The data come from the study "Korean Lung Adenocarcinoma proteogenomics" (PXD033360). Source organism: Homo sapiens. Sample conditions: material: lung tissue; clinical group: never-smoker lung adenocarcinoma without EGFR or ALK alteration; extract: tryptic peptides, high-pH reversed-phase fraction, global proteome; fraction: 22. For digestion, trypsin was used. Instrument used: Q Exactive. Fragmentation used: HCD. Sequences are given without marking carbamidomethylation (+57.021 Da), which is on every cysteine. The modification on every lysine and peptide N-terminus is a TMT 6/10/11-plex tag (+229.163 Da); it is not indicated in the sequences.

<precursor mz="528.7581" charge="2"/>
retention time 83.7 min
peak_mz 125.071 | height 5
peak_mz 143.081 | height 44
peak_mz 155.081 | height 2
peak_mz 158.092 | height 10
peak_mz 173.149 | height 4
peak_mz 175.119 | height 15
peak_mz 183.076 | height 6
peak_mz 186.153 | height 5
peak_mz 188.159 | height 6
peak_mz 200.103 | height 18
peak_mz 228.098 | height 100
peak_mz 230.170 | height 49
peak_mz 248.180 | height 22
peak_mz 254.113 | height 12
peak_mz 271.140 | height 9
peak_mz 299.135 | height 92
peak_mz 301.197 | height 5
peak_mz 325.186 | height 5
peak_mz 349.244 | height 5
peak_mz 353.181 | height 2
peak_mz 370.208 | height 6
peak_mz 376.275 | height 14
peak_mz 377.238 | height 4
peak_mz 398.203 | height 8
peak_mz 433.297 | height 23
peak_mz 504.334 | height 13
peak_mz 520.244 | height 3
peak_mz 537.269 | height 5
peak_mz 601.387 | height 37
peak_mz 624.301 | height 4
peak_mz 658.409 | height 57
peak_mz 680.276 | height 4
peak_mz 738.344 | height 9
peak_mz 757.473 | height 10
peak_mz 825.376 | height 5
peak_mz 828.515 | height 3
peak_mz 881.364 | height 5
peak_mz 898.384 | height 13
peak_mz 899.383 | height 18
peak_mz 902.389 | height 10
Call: FCSNSGR (confidence 0.90)
Formula: C40[13C]4H70N13[15N]O14S; Calculated mass: 1055.5021 Da; Bonds covered: 6 of 6; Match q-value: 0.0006; From protein: Melanoma inhibitory activity protein 2 (MIA2, Q96PC5); Organism: Homo sapiens; Measured neutral mass: 1055.502 Da; Stretches of unproven order: none
Ions assigned: 175.12: y1, 520.24: y5, 680.28: y6, 377.24: b1, 537.27: b2, 624.30: b3, 738.34: b4, 825.38: b5, 158.09: y1-NH3, 349.24: a1, 230.17: cleaved tag